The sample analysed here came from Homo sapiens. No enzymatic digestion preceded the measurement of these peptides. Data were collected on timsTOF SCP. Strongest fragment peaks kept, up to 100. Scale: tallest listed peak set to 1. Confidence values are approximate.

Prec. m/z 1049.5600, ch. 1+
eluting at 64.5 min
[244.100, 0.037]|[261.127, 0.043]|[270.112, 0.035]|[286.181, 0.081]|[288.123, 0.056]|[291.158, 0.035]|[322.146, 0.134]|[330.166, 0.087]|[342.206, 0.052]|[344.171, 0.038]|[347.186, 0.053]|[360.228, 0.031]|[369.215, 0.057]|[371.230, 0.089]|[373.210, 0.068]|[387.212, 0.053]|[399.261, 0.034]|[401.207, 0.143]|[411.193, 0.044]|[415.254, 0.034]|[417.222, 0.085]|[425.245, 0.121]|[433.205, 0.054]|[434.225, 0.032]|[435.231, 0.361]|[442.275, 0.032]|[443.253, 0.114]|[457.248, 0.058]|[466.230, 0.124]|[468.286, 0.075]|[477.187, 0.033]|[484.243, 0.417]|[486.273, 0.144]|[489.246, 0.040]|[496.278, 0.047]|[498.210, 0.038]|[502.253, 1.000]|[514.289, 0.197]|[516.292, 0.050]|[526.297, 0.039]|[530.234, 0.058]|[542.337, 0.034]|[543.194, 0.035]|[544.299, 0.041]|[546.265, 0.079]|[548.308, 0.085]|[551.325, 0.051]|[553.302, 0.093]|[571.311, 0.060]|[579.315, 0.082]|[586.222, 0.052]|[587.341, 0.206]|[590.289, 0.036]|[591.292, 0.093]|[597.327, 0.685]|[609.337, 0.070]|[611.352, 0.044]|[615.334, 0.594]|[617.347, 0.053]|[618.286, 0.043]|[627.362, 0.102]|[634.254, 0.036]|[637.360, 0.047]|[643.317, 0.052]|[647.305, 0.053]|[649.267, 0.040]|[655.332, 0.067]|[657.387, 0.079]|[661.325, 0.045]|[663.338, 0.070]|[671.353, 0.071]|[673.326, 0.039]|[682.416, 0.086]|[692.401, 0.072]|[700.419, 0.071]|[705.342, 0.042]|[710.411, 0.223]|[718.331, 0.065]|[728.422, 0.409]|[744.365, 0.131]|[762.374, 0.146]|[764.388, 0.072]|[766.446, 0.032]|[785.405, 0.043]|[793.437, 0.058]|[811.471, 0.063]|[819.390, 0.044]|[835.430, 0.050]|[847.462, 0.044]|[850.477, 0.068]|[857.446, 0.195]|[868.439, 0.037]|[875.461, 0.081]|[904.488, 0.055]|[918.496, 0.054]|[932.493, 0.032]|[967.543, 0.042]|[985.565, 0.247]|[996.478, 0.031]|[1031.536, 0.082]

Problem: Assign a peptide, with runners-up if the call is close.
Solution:
#1 TLATDILM(+15.99)GV 99%

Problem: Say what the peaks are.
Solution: y3 (322.15), y4 (435.23), y5 (548.31), y6 (663.34), y7 (764.39), y8 (835.43), b3 (286.18), b5 (502.25), b6 (615.33), b7 (728.42), b8 (875.46), b9 (932.49), y4-64 (371.23), y4-18 (417.22), b5-18 (484.24), b6-18 (597.33), b7-18 (710.41), b8-64 (811.47), b8-18 (857.45), a6 (587.34), a7 (700.42), a8 (847.46), a9 (904.49), prec-64 (985.57), prec-18 (1031.54), internal LM(+15.99) (261.13), internal ATD-18 (270.11), internal ATD (288.12), internal TDI (330.17), internal DIL (342.21), internal LATD (401.21), internal TDIL (443.25), internal DILM(+15.99) (489.25)

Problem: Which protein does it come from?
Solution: ATP-dependent RNA helicase DHX15 (DHX15, O43143), residues 266 to 275.

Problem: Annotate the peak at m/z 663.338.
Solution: m/z 663.338, ion y6, the last 6 residues (DILMGV), charge 1+.